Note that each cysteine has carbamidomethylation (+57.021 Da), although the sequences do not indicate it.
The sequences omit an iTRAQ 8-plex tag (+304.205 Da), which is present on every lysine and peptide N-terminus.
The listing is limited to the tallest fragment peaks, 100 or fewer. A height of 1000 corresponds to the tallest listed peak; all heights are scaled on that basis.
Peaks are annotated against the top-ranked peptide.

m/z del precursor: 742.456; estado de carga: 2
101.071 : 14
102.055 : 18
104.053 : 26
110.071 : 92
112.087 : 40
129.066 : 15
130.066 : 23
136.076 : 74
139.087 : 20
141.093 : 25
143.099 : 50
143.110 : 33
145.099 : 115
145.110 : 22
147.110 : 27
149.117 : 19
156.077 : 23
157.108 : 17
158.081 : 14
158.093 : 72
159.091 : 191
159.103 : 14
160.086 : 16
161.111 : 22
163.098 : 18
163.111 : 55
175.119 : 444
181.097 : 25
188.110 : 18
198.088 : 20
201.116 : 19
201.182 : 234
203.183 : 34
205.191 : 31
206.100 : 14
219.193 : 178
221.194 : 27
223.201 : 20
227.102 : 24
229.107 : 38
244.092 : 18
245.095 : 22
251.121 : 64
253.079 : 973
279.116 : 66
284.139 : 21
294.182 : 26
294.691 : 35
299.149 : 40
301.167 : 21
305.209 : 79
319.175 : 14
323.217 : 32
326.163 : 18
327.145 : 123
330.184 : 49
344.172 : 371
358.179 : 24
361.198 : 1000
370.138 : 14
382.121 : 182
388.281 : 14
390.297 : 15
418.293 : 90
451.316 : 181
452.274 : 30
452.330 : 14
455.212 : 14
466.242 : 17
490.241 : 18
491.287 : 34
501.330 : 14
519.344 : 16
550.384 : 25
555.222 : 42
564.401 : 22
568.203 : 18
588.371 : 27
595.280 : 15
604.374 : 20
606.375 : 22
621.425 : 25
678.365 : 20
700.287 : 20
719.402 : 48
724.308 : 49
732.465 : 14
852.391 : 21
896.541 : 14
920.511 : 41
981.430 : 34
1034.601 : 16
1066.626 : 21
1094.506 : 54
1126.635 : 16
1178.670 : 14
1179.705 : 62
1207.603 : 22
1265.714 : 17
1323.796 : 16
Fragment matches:
* 101.07 = imm Q
* 159.09 = imm W
* 390.30 = a1
* 418.29 = b1
* 451.32 = y1
* 501.33 = b2-H2O
* 519.34 = b2
* 564.40 = y2
* 588.37 = b3-H2O
* 606.38 = b3
* 920.51 = b5
* 1066.63 = y6
Proposed peptide: LTSWQIK
Confidence in the match: probable
Could also be: none close
Elemental formula: C55[13C]14H114N16[15N]2O17
Intensity explained: 10%
Bonds covered: 5 of 6

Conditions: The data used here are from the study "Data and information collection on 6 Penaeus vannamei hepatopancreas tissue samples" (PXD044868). The sample derives from Penaeus vannamei. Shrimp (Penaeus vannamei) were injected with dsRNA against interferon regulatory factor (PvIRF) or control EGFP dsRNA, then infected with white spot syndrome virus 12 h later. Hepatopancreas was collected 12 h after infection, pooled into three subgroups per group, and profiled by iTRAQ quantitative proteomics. The sample: material: hepatopancreas; treatment: white spot syndrome virus infection; time: 12 h post infection. Proteolysis: trypsin. The instrument used was Q Exactive HF.